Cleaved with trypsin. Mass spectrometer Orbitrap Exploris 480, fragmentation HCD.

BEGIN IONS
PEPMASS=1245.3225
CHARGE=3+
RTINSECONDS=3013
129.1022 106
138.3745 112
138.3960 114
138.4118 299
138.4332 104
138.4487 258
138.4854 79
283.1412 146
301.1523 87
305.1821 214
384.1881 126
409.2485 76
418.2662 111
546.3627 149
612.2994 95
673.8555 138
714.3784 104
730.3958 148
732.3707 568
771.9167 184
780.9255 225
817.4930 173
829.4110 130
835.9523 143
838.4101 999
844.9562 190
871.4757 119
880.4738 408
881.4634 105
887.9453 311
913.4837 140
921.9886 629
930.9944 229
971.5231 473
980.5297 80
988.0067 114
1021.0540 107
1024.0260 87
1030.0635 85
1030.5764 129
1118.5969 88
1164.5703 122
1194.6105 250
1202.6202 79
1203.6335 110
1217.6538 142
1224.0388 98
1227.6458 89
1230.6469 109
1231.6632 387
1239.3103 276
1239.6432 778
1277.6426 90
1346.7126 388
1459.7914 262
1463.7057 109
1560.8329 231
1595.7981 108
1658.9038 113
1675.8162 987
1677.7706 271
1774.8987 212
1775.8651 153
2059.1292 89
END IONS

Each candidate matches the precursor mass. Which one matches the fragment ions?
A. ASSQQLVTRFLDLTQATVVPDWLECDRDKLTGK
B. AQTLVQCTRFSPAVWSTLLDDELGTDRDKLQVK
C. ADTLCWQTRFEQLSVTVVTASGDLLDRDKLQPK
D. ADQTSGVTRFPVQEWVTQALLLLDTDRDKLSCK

Which one? A, ASSQQLVTRFLDLTQATVVPDWLECDRDKLTGK. Matched b and y ions: 30 for A, 2 for B, 0 for C and 0 for D.

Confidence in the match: probable
Assigned peaks:
838.4101,y14^2+
1675.8162,y14
1239.6432,precursor-17^3+
921.9886,b17-18^2+
732.3707,y12^2+
971.5231,b9
880.4738,b16^2+
1346.7126,b12
1231.6632,b11
887.9453,y15^2+
1239.3103,precursor-18^3+
1459.7914,b13
1194.6105,y21^2+
1560.8329,b14
930.9944,b17^2+
780.9255,b14^2+
305.1821,y3
1774.8987,y15
844.9562,b15^2+
771.9167,b14-18^2+
817.4930,y7
546.3627,y5
730.3958,b13^2+
283.1412,internal TQA-18
835.9523,b15-18^2+
673.8555,b12^2+
829.4110,y14-18^2+
1164.5703,y10
871.4757,b16-18^2+
988.0067,y17^2+
418.2662,y4
1021.0540,b19-18^2+
129.1022,y1-18
714.3784,b7
1277.6426,y11
2059.1292,b19
1118.5969,b10
301.1523,internal TQA
1030.0635,b19^2+
980.5297,b18^2+
409.2485,y7^2+